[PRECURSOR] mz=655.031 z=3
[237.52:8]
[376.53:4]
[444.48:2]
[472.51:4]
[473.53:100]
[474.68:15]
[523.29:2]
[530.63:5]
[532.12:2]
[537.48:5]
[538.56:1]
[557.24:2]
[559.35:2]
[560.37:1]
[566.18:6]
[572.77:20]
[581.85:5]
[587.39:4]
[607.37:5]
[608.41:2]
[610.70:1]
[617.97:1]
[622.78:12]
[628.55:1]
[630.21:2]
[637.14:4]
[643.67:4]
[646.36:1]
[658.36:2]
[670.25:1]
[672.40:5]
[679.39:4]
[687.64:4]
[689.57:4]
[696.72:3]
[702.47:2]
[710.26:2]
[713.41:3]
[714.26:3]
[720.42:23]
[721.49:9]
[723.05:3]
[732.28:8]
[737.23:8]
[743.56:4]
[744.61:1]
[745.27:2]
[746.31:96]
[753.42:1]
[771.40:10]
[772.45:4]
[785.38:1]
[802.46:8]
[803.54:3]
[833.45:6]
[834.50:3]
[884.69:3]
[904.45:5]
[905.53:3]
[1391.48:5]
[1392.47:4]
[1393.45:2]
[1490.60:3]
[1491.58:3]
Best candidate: VC[+57.0215]ALYILAGTVDDVPK[+229.1629] 99%
Elemental formula: C86[13C]4H148N19[15N]O26S; Calculated mass: 1962.0699 Da; Bonds covered: 6 of 15; Taxon: Mus musculus; Order not fixed by the main ion series: V1-Y5, G9-V11, D12-V14, P15-K16
Peak identities:
* 473.53 = y2
* 746.31 = b14^2+
* 720.42 = b6
* 474.68 = y2 13C
* 622.78 = y10^2+
* 721.49 = b6 13C
* 737.23 = b14-H2O^2+
* 237.52 = y2^2+
* 802.46 = y5
* 566.18 = y9^2+
* 833.45 = b7
* 904.45 = b8
* 607.37 = b5
* 530.63 = y8^2+
* 472.51 = b9-H2O^2+
* 803.54 = y5 13C
* 1490.60 = b14
* 905.53 = b8 13C
* 834.50 = b7 13C
* 1491.58 = b14 13C
* 608.41 = b5 13C
* 702.47 = b6-H2O

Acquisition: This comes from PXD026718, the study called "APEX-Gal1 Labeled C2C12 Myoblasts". Organism: Mus musculus. Experimental condition: strain: C2C12; material: myoblast cells; treatment: APEX-galectin-1 proximity labeling; extract: streptavidin enrichment of biotinylated proteins. Protease: trypsin. Which instrument and fragmentation? Orbitrap Fusion and CID. Low-resolution MS/MS; allow 0.5 m/z on fragment masses.